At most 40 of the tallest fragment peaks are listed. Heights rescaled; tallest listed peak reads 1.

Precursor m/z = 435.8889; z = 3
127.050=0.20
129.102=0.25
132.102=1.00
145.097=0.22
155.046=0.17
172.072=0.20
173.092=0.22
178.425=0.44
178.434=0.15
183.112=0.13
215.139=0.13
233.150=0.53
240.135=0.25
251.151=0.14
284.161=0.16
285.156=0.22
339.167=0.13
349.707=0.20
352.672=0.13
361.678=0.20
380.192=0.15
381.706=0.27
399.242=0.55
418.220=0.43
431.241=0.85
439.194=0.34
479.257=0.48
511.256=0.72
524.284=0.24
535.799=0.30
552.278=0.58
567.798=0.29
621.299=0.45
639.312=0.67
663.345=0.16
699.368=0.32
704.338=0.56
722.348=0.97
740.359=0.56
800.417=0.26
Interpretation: GNLC(cam)VNLM(ox)RGR (fairly high)
PTMs: carbamidomethylation on C4 and oxidation on M8; Chemical formula: C51H92N20O16S2; Mass error: +0.5 ppm; Share of listed intensity explained: 30%; Bonds covered: 4 of 10; Protein match: Complement C1q subcomponent subunit B (C1QB, P02746); Taxon: Homo sapiens; Order taken from the database: G1-N2, N6-R11
Ions assigned:
155.046 b2-NH3
172.072 b2
285.156 b3
349.707 y6-CH4SO^2
381.706 y6^2
399.242 y7-CH4SO^2
431.241 y7^2
479.257 y8-CH4SO^2
511.256 y8^2
535.799 y9-CH4SO^2
567.798 y9^2

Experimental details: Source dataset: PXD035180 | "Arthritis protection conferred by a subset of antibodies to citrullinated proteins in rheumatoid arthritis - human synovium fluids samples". Organism of origin: Homo sapiens. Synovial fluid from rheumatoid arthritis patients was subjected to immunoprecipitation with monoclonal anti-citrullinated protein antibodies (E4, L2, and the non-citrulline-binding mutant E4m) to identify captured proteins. Sample conditions: material: synovial fluid, immunoprecipitated; clinical group: rheumatoid arthritis. For digestion, trypsin was used. The instrument in this experiment was Orbitrap Fusion Lumos; ions were fragmented by HCD.